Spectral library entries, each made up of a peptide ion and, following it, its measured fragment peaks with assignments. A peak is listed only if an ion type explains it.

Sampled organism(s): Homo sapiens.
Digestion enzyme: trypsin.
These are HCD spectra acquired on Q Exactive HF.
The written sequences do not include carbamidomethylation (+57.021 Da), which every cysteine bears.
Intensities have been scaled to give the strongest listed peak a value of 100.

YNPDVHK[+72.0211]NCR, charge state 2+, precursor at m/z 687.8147
* 549.262 ... 100 = y8++
* 786.370 ... 41 = y5
* 443.222 ... 31 = y6++
* 278.113 ... 25 = b2
* 213.086 ... 24 = int(PD)
* 649.310 ... 23 = y4
* 885.439 ... 20 = y6
* 449.198 ... 16 = y3
* 393.686 ... 16 = y5++
Confidence in the match: 0.90